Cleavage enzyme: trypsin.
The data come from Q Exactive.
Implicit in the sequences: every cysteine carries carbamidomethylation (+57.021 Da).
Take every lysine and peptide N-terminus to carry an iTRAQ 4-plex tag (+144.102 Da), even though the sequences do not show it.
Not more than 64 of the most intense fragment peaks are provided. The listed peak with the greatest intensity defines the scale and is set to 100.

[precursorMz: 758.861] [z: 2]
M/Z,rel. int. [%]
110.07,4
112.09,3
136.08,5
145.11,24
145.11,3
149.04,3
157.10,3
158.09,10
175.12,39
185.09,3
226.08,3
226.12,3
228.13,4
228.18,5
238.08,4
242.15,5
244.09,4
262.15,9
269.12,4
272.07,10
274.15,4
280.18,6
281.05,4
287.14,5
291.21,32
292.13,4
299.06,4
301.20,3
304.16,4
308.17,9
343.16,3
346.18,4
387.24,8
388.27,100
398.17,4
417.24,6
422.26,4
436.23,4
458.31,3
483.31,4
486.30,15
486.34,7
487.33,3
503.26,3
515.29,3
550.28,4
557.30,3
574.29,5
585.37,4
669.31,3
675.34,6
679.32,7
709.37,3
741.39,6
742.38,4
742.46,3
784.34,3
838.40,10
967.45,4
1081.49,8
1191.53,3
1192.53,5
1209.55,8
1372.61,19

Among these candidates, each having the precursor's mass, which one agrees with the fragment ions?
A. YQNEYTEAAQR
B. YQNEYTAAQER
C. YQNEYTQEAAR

YQNEYTAAQER, choice B.

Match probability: 99%
Ions assigned: [(175.12, "y1"), (145.11, "cleaved tag"), (838.40, "y7"), (158.09, "y1-NH3"), (308.17, "b1"), (1081.49, "y9"), (1209.55, "y10"), (679.32, "b4"), (280.18, "a1"), (675.34, "y6"), (1192.53, "y10-NH3"), (136.08, "Y immonium"), (574.29, "y5"), (287.14, "y2-NH3"), (436.23, "b2"), (304.16, "y2"), (550.28, "b3"), (967.45, "y8"), (503.26, "y4"), (112.09, "R-NH3 immonium"), (1191.53, "y10-H2O")]